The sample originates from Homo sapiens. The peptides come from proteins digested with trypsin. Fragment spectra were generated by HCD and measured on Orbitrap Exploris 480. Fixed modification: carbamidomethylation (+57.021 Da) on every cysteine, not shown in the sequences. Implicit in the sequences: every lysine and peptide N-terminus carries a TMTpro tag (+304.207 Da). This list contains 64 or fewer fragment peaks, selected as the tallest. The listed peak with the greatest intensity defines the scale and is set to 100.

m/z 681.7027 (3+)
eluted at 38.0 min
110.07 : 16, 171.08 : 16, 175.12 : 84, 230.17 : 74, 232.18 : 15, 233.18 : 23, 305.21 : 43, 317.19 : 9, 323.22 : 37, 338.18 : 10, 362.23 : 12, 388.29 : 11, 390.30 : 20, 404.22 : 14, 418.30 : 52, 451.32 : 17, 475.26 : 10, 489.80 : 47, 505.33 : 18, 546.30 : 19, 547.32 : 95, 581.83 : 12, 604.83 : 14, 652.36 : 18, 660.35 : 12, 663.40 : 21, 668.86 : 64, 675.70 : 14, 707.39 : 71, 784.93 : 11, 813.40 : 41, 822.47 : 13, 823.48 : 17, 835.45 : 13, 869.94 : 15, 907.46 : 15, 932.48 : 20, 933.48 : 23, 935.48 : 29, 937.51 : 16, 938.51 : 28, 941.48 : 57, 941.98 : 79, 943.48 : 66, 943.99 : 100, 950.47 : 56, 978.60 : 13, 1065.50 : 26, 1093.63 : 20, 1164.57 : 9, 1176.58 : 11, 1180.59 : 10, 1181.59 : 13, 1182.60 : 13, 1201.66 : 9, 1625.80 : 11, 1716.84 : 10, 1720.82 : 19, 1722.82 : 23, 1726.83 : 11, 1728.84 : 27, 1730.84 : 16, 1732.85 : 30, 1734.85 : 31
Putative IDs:
* LSSDQN[Deamidated]DKAASAAR | 99%
Formula: C72[13C]14H145N21[15N]4O31 | Mass error: -1.3 ppm | Backbone bonds with an ion: 11 of 13 | Protein match: Lamin-B2 (LMNB2, Q03252) | Taxon: Homo sapiens | Neutral mass: 2042.086 Da | Order taken from the database: S3-D4
Explained peaks: {"y8++": 547.32, "y1": 175.12, "b4": 707.39, "y10++": 668.86, "b6": 950.47, "b1": 418.30, "y7++": 489.80, "whole tag": 305.21, "y13++": 813.40, "b7": 1065.50, "a1": 390.30, "y8": 1093.63, "y6": 546.30, "b2": 505.33, "p-H2O+++": 675.70, "y9++": 604.83, "y4": 404.22, "b5": 835.45, "y7": 978.60, "y10-NH3++": 660.35, "b9++": 784.93, "y13": 1625.80, "y5": 475.26, "y3": 317.19}